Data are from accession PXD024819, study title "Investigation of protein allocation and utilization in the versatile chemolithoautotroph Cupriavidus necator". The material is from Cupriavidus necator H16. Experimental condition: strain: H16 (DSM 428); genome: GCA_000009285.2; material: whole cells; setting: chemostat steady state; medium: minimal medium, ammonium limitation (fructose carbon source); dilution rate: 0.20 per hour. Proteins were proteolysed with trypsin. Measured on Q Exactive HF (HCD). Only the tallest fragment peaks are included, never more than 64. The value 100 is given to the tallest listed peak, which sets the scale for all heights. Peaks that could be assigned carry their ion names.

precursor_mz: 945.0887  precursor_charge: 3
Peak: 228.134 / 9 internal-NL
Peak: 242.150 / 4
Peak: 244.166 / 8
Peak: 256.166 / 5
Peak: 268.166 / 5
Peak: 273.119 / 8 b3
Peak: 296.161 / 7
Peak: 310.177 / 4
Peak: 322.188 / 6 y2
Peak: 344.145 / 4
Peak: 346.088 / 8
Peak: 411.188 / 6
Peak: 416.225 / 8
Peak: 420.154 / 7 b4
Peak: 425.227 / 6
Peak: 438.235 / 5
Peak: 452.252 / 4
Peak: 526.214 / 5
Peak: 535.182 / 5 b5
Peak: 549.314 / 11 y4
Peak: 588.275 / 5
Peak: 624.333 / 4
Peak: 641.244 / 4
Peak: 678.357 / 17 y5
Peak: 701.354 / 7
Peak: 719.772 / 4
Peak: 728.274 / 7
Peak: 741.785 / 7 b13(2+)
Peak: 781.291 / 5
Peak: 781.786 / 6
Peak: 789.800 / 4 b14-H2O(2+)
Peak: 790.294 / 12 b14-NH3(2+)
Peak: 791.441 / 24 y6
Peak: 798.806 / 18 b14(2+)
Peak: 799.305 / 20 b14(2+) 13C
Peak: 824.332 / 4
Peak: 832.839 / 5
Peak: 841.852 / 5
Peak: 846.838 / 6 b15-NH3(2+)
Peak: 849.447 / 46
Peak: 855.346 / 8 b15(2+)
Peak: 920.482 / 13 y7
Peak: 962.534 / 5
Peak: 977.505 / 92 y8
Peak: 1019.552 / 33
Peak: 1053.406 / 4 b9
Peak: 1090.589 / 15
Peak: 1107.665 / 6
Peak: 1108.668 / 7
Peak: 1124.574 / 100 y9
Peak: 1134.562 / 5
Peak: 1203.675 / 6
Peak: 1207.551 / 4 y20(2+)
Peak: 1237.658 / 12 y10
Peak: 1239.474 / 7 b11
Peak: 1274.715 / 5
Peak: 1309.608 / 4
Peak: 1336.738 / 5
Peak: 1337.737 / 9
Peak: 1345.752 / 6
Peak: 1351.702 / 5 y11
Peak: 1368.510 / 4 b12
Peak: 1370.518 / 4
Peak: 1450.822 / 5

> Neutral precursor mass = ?
The value is 2832.244 Da, the product of (m/z − 1.00728) and 3.

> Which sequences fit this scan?
TGNM(+15.99)N(+0.98)FSHFGEENNLFGELENLFR
Assignment confidence: 98%